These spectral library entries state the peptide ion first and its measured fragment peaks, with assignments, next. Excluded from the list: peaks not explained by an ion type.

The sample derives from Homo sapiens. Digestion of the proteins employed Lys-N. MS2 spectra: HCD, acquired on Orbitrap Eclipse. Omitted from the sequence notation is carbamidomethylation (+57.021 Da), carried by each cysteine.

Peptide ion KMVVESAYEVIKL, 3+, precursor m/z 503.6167
(136.08 1.00) <immonium Y>
(201.12 0.07) <int(VE-CO)>
(229.12 0.07) <int(VE)>
(242.19 0.12) <y2-H2O>
(243.17 0.06) <y2-NH3>
(260.20 0.51) <y2>
(265.12 0.09) <int(YE-CO)>
(293.11 0.21) <int(YE)>
(359.21 0.10) <b3>
(373.28 0.18) <y3>
(392.18 0.12) <int(YEV)>
(458.28 0.10) <b4>
(472.35 0.12) <y4>
(583.37 0.07) <y5-H2O>
(587.32 0.12) <b5>
(601.39 0.22) <y5>
(656.35 0.15) <b6-H2O>
(674.35 0.11) <b6>
(727.39 0.08) <b7-H2O>
(745.39 0.31) <b7>
(764.46 0.12) <y6>
(1037.49 0.09) <b9>
How sure: firm

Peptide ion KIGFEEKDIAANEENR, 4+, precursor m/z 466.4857
(120.08 0.28) <immonium F>
(175.12 0.32) <y1>
(272.14 0.26) <y2-NH3>
(289.16 1.00) <y2>
(400.19 0.23) <y3-H2O>
(418.20 0.80) <y3>
(446.27 0.15) <b4>
(474.25 0.42) <b8^2>
(529.24 0.19) <y4-H2O>
(530.79 0.67) <b9^2>
(547.24 0.80) <y4>
(566.30 0.36) <b10^2>
(575.32 0.14) <b5>
(644.26 0.37) <y5-NH3>
(661.29 0.40) <y5>
(704.36 0.18) <b6>
(715.30 0.29) <y6-NH3>
(832.46 0.17) <b7>
(947.48 0.22) <b8>
How sure: firm